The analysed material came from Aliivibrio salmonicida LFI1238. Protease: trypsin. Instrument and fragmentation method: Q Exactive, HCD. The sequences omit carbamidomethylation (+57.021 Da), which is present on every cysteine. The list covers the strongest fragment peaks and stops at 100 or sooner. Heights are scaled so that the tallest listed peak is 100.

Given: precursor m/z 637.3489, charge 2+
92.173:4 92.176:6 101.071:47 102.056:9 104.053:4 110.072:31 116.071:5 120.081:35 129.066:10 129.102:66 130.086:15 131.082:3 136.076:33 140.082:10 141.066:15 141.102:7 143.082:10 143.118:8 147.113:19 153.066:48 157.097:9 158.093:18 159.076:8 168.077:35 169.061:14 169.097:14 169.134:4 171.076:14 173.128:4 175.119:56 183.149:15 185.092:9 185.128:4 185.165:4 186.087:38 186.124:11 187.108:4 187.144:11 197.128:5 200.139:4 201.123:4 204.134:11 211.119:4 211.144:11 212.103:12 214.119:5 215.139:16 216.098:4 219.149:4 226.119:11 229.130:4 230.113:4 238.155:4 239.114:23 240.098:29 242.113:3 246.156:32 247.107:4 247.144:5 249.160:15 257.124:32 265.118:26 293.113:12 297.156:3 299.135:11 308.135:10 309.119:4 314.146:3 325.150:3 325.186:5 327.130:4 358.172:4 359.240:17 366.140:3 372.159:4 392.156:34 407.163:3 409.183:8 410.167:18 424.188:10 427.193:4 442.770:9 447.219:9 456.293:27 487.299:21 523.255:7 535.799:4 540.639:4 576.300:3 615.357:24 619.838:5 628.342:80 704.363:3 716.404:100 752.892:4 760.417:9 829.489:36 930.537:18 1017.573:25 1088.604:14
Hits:
* QGASTITQQLAR, 99%
Elemental formula: C52H92N18O19; Monoisotopic mass: 1272.6786 Da; Error: +3.6 ppm; Source protein: Penicillin-binding protein 1A (mrcA, B6EM36); Protein positions: 116-127; Organism: Aliivibrio salmonicida; Order not fixed by the main ion series: Q1-G2
Peaks accounted for:
m/z 175.119: y(1)
m/z 246.156: y(2)
m/z 359.240: y(3)
m/z 487.299: y(4)
m/z 615.357: y(5)
m/z 716.404: y(6)
m/z 829.489: y(7)
m/z 930.537: y(8)
m/z 1017.573: y(9)
m/z 1088.604: y(10)
m/z 186.087: b(2)
m/z 257.124: b(3)
m/z 535.799: y(10)-H2O++
m/z 168.077: b(2)-H2O
m/z 169.061: b(2)-NH3
m/z 239.114: b(3)-H2O
m/z 240.098: b(3)-NH3
m/z 327.130: b(4)-NH3
m/z 427.193: b(5)-H2O
m/z 101.071: a(1)
m/z 158.093: a(2)
m/z 229.130: a(3)
m/z 628.342: precursor-H2O++
m/z 129.066: internal-GA
m/z 131.082: internal-AS-CO
m/z 141.066: internal-AS-H2O
m/z 159.076: internal-AS
m/z 185.128: internal-LA
m/z 187.144: internal-TI-CO
m/z 197.128: internal-TI-H2O
m/z 212.103: internal-TQ-H2O
m/z 215.139: internal-TI
m/z 216.098: internal-GAS
m/z 230.113: internal-TQ
m/z 358.172: internal-TQQ